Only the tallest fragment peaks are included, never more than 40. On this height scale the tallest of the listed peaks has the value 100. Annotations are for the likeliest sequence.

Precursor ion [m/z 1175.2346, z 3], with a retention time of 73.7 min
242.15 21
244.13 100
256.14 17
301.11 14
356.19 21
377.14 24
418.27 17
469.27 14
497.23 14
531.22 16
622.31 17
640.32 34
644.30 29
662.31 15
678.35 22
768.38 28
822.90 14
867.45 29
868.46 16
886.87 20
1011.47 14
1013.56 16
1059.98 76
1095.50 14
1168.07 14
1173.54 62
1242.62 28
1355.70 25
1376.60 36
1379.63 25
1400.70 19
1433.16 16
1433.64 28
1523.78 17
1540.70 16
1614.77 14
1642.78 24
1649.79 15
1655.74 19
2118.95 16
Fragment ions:
y10	1173.54
y13	1540.70
b2	242.15
b4	356.19
b5	469.27
Peptide matches:
1. [Carbamidomethyl]-AIGGLVTDGSVRDTDEIINYGFPC[Carbamidomethyl]FAYSTTAR (long shot)
Precursor neutral mass: 3522.682 Da

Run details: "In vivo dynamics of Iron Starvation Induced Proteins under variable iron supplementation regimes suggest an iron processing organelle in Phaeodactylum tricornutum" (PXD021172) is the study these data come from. organism=Phaeodactylum tricornutum. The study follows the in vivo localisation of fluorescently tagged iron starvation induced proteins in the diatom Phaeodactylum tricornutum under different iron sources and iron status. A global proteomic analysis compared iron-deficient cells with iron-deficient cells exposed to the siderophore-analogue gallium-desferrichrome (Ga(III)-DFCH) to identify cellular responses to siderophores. The sample: material: cells. The proteins were cleaved with trypsin. These spectra were measured on Q Exactive Plus.